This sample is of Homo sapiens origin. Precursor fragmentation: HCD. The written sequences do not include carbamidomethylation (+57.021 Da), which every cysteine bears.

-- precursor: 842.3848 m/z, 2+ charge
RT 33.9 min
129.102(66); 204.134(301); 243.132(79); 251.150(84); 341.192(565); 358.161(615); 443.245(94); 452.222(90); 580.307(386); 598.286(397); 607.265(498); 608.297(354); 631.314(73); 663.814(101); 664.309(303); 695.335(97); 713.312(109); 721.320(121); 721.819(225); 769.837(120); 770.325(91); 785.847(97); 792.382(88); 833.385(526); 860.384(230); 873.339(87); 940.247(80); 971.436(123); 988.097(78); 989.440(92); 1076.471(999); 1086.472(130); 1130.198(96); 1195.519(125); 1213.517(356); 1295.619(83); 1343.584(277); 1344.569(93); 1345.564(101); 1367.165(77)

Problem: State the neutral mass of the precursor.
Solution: Using (m/z − 1.00728) × 2, the mass is 1682.755 Da.

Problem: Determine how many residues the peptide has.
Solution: The peptide is 14 residues long.

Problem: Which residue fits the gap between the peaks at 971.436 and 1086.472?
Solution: Gap: 115.036 | Match: aspartate (D) | Residue mass: 115.027

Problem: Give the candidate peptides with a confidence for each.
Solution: LEDLHSEFDEQHGK
Confidence: 0.99

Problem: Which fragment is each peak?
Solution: 1076.471 (y9) | 358.161 (b3) | 341.192 (y3) | 833.385 (prec-H2O++) | 607.265 (y10++) | 598.286 (y5) | 580.307 (a5) | 1213.517 (y10) | 608.297 (b5) | 204.134 (y2) | 1343.584 (b11) | 860.384 (y7) | 1086.472 (b9) | 1195.519 (y10-H2O) | 971.436 (b8) | 721.320 (y12++) | 713.312 (y6) | 663.814 (y11++) | 785.847 (y13++) | 695.335 (b6) | 989.440 (y8) | 452.222 (y4-NH3) | 251.150 (LH internal) | 243.132 (b2) | 129.102 (y1-H2O)

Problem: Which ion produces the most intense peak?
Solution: The ion observed at m/z 1076.471 is y9. It represents the last 9 residues (SEFDEQHGK), charge 1+.